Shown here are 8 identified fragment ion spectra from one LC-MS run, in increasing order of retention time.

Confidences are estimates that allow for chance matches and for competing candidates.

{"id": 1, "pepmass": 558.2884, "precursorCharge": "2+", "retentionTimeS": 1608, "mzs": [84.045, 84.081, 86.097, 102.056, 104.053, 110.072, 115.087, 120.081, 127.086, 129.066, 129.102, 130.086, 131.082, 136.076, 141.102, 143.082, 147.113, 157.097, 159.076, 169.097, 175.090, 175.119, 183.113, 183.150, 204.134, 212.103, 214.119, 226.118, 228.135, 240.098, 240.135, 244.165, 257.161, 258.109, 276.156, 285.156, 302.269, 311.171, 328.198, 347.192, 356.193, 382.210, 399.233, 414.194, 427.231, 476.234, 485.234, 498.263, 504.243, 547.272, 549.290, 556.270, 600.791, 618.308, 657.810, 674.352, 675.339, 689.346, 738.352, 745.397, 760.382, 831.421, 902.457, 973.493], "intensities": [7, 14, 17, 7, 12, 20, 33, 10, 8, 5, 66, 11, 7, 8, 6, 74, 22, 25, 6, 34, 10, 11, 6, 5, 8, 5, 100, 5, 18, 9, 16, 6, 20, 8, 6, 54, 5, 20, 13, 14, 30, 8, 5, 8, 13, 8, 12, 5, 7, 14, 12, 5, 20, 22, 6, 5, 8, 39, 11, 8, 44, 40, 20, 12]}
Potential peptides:
* AAAAAAAAAEAEK (prob. 0.99)
PTMs: none | Calculated monoisotopic mass: 1114.5619 Da | Mass error: +0.4 ppm | Explained intensity: 63%
What each peak is:
84.05	imm E-18
84.08	imm K-17
102.06	imm E
115.09	a2
129.10	y1-18
130.09	y1-17
143.08	b2
147.11	y1
214.12	b3
257.16	a4
276.16	y2
285.16	b4
328.20	a5
347.19	y3
356.19	b5
399.23	a6
427.23	b6
476.23	y4
498.26	b7
547.27	y5
618.31	y6
689.35	y7
760.38	y8
831.42	y9
902.46	y10
973.49	y11

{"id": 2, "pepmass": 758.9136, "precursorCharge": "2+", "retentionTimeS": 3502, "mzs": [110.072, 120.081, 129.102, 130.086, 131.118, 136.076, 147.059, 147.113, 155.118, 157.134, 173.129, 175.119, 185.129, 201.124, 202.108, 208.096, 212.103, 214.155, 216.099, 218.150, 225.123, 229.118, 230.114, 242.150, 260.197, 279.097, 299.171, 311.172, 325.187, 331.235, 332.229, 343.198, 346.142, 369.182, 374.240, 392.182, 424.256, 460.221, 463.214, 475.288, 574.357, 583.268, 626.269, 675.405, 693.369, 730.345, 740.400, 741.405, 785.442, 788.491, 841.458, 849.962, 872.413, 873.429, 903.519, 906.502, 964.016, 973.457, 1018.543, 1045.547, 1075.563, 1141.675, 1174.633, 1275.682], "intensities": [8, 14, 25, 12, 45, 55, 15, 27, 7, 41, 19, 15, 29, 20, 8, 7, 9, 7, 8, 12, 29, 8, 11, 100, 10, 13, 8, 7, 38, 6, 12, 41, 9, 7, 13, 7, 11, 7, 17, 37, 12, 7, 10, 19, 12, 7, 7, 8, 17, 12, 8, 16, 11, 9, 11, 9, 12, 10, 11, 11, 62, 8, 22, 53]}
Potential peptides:
* IQTVGDDLTVTNIK (prob. 0.99)
PTMs: none | Calculated monoisotopic mass: 1515.8144 Da | Mass error: -1.2 ppm | Explained intensity: 56% | Source protein: phosphopyruvate hydratase (Esi_0100_0065, D8LCB2)
What each peak is:
129.10	y1-18
130.09	y1-17
147.11	y1
173.13	internal-TV-28
201.12	internal-TV
212.10	internal-QT-18
214.16	a2
216.10	internal-TN
225.12	b2-17
229.12	internal-DL
230.11	internal-QT
242.15	b2
260.20	y2
325.19	b3-18
343.20	b3
374.24	y3
424.26	b4-18
475.29	y4
574.36	y5
675.41	y6
693.37	y13-18(2+)
788.49	y7
903.52	y8
1018.54	y9
1075.56	y10
1174.63	y11
1275.68	y12

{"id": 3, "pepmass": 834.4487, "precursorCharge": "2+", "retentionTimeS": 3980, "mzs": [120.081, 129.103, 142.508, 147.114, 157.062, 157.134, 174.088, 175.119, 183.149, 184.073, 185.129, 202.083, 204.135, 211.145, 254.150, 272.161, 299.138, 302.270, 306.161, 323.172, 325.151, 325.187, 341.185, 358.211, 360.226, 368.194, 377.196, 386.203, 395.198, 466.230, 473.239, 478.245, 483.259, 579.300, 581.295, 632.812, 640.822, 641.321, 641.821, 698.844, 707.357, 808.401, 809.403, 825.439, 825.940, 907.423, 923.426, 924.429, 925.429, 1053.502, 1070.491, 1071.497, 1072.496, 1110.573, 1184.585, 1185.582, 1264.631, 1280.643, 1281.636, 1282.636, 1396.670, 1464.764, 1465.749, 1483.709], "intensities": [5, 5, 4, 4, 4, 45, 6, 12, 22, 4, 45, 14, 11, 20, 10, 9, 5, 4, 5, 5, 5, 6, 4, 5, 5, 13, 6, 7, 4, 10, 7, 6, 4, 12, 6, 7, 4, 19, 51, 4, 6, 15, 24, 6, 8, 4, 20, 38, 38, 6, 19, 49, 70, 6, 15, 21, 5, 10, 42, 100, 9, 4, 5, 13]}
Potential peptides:
* RPIASFFFSGPTGVGK (prob. 0.90)
PTMs: none | Calculated monoisotopic mass: 1666.8831 Da | Mass error: -0.2 ppm | Explained intensity: 6% | Source protein: ATP-dependent Clp protease ATP-binding subunit clpA homolog (clpC, D1J7B8)
What each peak is:
120.08	imm F
129.10	y1-18
147.11	y1
204.14	y2
360.23	y4
825.44	precursor-18(2+)
825.94	precursor-17(2+)
1110.57	b10
1464.76	b14
Another precursor seems to contribute: ALSNPLFDTQTTAMR (2+), giving y1 175.12, b2 185.13, b3 272.16, y2 306.16, y3 377.20, b4 386.20, y4 478.25, b5 483.26, y6 707.36, y7 808.40, y8 923.43, y9 1070.49

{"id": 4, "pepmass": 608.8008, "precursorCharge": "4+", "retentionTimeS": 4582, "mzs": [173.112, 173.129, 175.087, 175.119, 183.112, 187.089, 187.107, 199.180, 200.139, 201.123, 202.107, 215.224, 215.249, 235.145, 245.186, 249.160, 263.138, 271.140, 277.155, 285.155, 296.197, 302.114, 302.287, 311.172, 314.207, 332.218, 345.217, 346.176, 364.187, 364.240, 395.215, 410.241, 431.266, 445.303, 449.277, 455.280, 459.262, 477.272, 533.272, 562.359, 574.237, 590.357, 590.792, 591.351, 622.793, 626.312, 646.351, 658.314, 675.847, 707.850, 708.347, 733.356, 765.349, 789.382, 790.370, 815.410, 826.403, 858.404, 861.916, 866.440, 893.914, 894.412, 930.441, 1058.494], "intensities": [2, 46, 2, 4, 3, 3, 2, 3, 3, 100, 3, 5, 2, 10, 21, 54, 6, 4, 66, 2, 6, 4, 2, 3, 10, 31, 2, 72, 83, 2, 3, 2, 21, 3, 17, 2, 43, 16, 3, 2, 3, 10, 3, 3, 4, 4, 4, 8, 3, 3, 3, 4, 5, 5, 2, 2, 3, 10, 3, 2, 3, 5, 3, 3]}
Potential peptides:
* VYVGNLAWDVAWQDLKDHM[+15.9949]R (prob. 0.90)
PTMs: oxidation on M19 | Calculated monoisotopic mass: 2431.1743 Da | Mass error: -0.1 ppm | Explained intensity: 13% | Source protein: RRM domain-containing protein (Esi_0174_0047, D8LGN3)
What each peak is:
175.12	y1
235.15	a2
263.14	b2
395.22	y3-64
533.27	b5
574.24	y4
590.79	y9-64(2+)
622.79	y9(2+)
626.31	y10-64(2+)
646.35	b6
658.31	y10(2+)
675.85	y11-64(2+)
707.85	y11(2+)
708.35	y11(2+) M+1
733.36	y12-64(2+)
765.35	y12(2+)
815.41	y6
826.40	y13-64(2+)
858.40	y13(2+)
861.92	y14-64(2+)
866.44	y7-64
893.91	y14(2+)
894.41	y14(2+) M+1
930.44	y7
1058.49	y8

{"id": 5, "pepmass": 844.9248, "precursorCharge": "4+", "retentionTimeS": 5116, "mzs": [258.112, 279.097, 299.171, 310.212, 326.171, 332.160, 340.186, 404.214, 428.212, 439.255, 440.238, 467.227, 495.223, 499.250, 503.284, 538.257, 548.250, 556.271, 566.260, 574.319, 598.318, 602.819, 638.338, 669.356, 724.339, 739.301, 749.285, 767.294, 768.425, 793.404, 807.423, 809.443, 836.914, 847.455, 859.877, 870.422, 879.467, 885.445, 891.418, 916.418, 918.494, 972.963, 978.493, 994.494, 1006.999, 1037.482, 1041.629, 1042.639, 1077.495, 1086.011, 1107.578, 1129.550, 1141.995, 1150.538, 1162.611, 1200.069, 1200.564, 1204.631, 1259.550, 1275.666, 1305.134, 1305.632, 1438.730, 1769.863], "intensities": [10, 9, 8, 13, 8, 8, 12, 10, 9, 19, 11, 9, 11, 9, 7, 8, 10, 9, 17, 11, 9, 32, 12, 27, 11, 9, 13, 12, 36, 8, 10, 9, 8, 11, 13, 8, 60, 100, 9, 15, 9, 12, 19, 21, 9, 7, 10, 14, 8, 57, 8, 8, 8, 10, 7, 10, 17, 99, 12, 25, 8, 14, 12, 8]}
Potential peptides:
* AVQEAGLVPIVEPEILMDGDHNMATTAAVQEK (prob. 0.99)
PTMs: none | Calculated monoisotopic mass: 3375.6690 Da | Mass error: +0.3 ppm | Explained intensity: 38% | Source protein: Fructose-bisphosphate aldolase (FBA1, D7FNZ9)
What each peak is:
299.17	b3
310.21	internal-LVP
326.17	internal-VEP
340.19	internal-PEI
404.21	y3
428.21	b4
439.26	internal-PIVE
499.25	b5
503.28	y4
538.26	b6-18
556.27	b6
574.32	y5
669.36	b7
724.34	y20(3+)
768.43	b8
847.46	y8
859.88	y16(2+)
870.42	y24(3+)
916.42	y17(2+)
918.49	y9
972.96	y18(2+)
1037.48	y19(2+)
1077.50	y20-17(2+)
1086.01	y20(2+)
1150.54	y21(2+)
1200.07	y22(2+)
1200.56	y22(2+) M+1
1305.13	y24(2+)
1305.63	y24(2+) M+1

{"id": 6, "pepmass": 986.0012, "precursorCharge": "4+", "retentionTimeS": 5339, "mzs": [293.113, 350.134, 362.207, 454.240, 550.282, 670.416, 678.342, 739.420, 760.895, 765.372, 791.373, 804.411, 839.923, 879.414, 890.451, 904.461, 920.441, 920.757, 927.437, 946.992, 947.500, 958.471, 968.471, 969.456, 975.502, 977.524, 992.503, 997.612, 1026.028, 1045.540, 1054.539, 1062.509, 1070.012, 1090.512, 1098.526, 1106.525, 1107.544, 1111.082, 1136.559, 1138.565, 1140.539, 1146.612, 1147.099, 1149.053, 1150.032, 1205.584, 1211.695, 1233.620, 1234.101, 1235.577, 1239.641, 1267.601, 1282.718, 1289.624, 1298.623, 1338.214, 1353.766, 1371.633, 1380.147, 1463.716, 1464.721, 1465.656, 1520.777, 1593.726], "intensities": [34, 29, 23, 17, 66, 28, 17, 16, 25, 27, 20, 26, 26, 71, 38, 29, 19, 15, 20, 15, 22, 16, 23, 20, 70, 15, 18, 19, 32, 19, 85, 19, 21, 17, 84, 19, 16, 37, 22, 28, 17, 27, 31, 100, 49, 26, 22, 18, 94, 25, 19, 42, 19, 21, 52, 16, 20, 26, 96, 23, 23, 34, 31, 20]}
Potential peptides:
* DWDKFVIAYEPVWAIGTGLTASPEQAQEVHEGLRK (prob. 0.90)
PTMs: none | Calculated monoisotopic mass: 3939.9796 Da | Mass error: -1.0 ppm | Explained intensity: 33% | Source protein: glyceraldehyde-3-phosphate dehydrogenase (phosphorylating) (TPI/GAP, D7FP79)
What each peak is:
739.42	y6
760.90	y13(2+)
791.37	b6
804.41	y14(2+)
839.92	y15(2+)
890.45	y16(2+)
904.46	b7
946.99	y17(2+)
947.50	a8
958.47	b8-17
975.50	b8
1026.03	y19(2+)
1045.54	y20-18(2+)
1054.54	y20(2+)
1111.08	y21(2+)
1138.57	b9
1146.61	y22(2+)
1239.64	y23(2+)
1267.60	b10
1463.72	b12
1464.72	b12 M+1
1520.78	y13
Another precursor seems to contribute: VVYEGLTGGLDFLKDDENINSQPFMR (3+), giving b3 362.21, y4 550.28, y5 678.34, y6 765.37, y7 879.41, y8 992.50, y10 1235.58, y13 1593.73

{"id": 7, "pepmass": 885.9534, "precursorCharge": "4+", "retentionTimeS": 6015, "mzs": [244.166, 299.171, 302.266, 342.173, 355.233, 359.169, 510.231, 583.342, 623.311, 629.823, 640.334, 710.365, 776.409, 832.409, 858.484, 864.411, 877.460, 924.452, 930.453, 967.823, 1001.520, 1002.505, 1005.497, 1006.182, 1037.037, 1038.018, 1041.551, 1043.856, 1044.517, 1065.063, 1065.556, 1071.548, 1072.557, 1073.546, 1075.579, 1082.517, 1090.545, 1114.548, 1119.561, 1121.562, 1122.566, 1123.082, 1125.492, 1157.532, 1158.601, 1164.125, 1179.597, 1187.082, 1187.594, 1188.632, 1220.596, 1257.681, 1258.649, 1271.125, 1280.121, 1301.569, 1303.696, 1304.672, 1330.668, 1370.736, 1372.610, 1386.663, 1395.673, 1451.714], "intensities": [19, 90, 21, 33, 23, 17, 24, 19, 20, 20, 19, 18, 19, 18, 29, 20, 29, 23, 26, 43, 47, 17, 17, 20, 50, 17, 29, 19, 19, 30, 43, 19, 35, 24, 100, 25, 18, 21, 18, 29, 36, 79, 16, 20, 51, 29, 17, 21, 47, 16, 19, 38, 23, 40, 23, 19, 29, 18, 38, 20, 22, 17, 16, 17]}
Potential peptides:
* ANLNNILQTWEDPEKILEQAVEDM[+15.9949]QKDLVK (prob. 0.90)
PTMs: oxidation on M24 | Calculated monoisotopic mass: 3539.7818 Da | Mass error: +0.8 ppm | Explained intensity: 31% | Source protein: Probable membrane-associated 30 kDa protein, chloroplast (Esi_0211_0017, D7FR71)
What each peak is:
299.17	b3
510.23	b5-17
623.31	b6-17
640.33	b6
710.37	y12(2+)
967.82	y24(3+)
1065.06	y18(2+)
1065.56	y18(2+) M+1
1121.56	y9
1122.57	y19(2+)
1187.08	y20(2+)
1187.59	y20(2+) M+1
1220.60	y10
1271.13	y21-18(2+)
1280.12	y21(2+)
1330.67	y22(2+)
1395.67	b12-17
Another precursor seems to contribute: IQLLDLPGIIEGAAYGK (2+), giving b3 355.23, b5 583.34, y11 1075.58, y13 1303.70

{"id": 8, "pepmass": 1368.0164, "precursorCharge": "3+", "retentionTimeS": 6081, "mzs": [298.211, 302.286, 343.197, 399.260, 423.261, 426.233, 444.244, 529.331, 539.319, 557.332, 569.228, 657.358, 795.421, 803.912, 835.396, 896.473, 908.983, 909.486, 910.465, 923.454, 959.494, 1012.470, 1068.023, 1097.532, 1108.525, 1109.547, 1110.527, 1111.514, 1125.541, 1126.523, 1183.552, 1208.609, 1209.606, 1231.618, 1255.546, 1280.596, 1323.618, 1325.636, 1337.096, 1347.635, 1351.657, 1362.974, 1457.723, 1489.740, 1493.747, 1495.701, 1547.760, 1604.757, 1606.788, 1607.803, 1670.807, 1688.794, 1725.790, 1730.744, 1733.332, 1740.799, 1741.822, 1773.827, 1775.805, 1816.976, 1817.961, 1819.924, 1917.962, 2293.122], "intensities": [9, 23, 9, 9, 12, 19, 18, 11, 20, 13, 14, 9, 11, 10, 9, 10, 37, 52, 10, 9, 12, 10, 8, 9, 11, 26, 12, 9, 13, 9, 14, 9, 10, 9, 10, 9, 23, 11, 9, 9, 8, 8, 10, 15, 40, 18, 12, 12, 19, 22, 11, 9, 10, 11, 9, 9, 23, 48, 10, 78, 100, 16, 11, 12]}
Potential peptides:
* LAITGTPNQDNPLM[+15.9949]EGAAGTAM[+15.9949]VPILGLDVWEHAYYLK (prob. 0.90)
PTMs: oxidation on M14 and oxidation on M22 | Calculated monoisotopic mass: 4101.0227 Da | Mass error: +1.1 ppm | Explained intensity: 42% | Source protein: Superoxide dismutase [Fe] (MSD, D7G8P0)
What each peak is:
298.21	b3
343.20	internal-AITG
399.26	b4
423.26	y3
529.33	a6
539.32	b6-18
557.33	b6
569.23	internal-PNQDN
657.36	y5
803.91	y13(2+)
896.47	b9
908.98	y15(2+)
909.49	y15(2+) M+1
923.45	y7
1108.53	b11-17
1109.55	y8
1125.54	b11
1208.61	y9
1209.61	y9 M+1
1323.62	y10
1493.75	y12
1547.76	b15-64
1816.98	y15

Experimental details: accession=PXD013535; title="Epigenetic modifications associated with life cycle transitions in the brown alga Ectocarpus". The biological source of the sample is Ectocarpus siliculosus. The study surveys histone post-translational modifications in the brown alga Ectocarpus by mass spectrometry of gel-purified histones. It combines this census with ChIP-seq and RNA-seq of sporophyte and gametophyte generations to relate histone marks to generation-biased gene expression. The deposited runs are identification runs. Experimental condition: strain: Ec32; material: histones from isolated nuclei; extract: acid-extracted histones, SDS-PAGE gel band, protease digest. Enzyme used for proteolysis: trypsin. Mass spectrometer: Q Exactive HF-X. Fragmentation method: HCD.